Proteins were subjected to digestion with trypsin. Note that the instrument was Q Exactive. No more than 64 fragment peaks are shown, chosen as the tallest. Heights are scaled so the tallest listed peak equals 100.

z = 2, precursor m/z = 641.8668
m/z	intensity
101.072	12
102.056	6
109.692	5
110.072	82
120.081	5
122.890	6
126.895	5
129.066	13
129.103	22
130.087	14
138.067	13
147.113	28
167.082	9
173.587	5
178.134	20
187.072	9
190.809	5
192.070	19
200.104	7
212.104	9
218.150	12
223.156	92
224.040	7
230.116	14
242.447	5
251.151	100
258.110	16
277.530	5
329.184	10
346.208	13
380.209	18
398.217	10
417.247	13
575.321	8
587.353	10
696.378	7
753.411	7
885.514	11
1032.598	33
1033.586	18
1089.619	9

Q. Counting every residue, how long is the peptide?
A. It contains 12 residues.

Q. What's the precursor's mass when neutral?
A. Taking the proton mass 1.00728 off the m/z and then multiplying by 2 gives 1281.719 Da.

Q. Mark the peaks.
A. b2 at 251.151, a2 at 223.156, Imm-H at 110.072, y10 at 1032.598, y1 at 147.113, y1-H2O at 129.103, b3-H2O at 380.209, y1-NH3 at 130.087, y4 at 417.247, y3 at 346.208, y2 at 218.150, Imm-Q at 101.072, y9 at 885.514, y3-NH3 at 329.184, b3 at 398.217, y6 at 587.353, internal-AQ at 200.104, b7 at 753.411, b6 at 696.378, Imm-F at 120.081

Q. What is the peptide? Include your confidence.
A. HLFAQVGLAQAK, probability 0.99

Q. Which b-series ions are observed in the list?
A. b2, b3, b6 and b7.

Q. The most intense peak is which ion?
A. The signal at m/z 251.151 is annotated b2: the first 2 residues (HL), charge 1+.

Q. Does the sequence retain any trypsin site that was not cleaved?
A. Missed cleavages: none.